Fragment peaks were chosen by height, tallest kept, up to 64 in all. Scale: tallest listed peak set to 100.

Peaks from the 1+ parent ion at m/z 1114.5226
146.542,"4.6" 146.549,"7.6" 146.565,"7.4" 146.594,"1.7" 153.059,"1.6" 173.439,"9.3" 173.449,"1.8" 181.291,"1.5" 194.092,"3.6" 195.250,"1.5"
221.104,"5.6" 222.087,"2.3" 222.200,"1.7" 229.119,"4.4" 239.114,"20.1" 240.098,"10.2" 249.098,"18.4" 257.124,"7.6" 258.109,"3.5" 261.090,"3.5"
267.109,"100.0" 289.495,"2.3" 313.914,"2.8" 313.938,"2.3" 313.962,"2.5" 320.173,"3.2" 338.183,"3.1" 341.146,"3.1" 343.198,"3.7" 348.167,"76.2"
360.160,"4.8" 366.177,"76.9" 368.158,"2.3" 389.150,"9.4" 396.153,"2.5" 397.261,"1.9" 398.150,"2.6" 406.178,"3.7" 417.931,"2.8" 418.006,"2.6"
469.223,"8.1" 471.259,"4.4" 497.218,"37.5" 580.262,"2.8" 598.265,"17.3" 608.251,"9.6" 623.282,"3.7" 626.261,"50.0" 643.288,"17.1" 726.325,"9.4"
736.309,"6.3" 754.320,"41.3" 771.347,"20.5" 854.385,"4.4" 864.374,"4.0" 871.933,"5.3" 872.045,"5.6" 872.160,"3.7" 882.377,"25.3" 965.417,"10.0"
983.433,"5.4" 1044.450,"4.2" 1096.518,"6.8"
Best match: HEVMEQQTL, 60%; else HEVMEQQTI, 40%
Mass alone cannot separate the I and L versions.
Identified fragments (best match): 267.109 (b2), 366.177 (b3), 497.218 (b4), 626.261 (b5), 754.320 (b6), 882.377 (b7), 983.433 (b8), 343.198 (y3-H2O), 471.259 (y4-H2O), 608.251 (b5-H2O), 736.309 (b6-H2O), 864.374 (b7-H2O), 965.417 (b8-H2O), 239.114 (a2), 338.183 (a3), 469.223 (a4), 598.265 (a5), 726.325 (a6), 854.385 (a7), 1096.518 (parent-H2O), 229.119 (internal EV), 240.098 (internal EQ-H2O), 257.124 (internal QQ), 258.109 (internal EQ), 261.090 (internal ME), 360.160 (internal EVM), 389.150 (internal MEQ)

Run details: The specimen is from Homo sapiens. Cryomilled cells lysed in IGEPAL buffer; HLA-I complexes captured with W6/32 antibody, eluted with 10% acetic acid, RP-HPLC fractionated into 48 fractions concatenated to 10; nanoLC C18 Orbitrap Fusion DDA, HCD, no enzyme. No enzymatic digestion preceded the measurement of these peptides. Recorded on Orbitrap Fusion.